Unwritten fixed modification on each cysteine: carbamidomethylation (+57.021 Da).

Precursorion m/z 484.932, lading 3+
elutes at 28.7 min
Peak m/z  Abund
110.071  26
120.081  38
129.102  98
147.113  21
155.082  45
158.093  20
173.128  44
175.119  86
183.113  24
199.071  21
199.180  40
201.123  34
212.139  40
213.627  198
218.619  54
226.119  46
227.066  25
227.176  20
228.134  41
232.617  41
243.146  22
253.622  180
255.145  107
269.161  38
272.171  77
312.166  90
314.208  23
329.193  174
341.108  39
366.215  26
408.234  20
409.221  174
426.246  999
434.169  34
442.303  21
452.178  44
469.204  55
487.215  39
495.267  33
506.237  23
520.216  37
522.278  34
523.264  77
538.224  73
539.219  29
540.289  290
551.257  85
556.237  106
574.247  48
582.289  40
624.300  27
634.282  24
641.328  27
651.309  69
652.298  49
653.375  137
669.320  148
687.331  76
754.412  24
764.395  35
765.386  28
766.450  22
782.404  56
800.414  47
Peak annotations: 175.119 -> y1 +R, 272.171 -> y2 +P, 329.193 -> y3 +G, 426.246 -> y4 +P, 213.627 -> y4^2+, 540.289 -> y5 +N, 653.375 -> y6 +L, 766.450 -> y7 +L, 487.215 -> b4, 574.247 -> b5 +S, 687.331 -> b6 +I, 800.414 -> b7 +L, 158.093 -> y1-NH3, 255.145 -> y2-NH3, 312.166 -> y3-NH3, 408.234 -> y4-H2O, 409.221 -> y4-NH3, 523.264 -> y5-NH3, 227.066 -> b2-H2O, 341.108 -> b3-H2O, 469.204 -> b4-H2O, 556.237 -> b5-H2O, 669.320 -> b6-H2O, 782.404 -> b7-H2O, 155.082 -> internal PG, 173.128 -> internal SI-CO, 183.113 -> internal SI-H2O, 199.180 -> internal IL-CO, 201.123 -> internal SI, 227.176 -> internal IL, 228.134 -> internal LN, 243.146 -> internal NK, 314.208 -> internal SIL, 442.303 -> internal KSIL
Top hit: EDNKSILLNPGPR, 99%
Molecular formula: C62H105N19O21; Matched intensity: 72%; Bond coverage: 9 of 12; Order not fixed by the main ion series: E1-K4

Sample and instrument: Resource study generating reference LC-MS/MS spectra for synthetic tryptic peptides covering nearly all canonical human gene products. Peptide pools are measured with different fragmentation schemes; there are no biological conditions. The sample: run type: standard. Ion dissociation was performed by HCD. Origin: chemical peptide synthesis.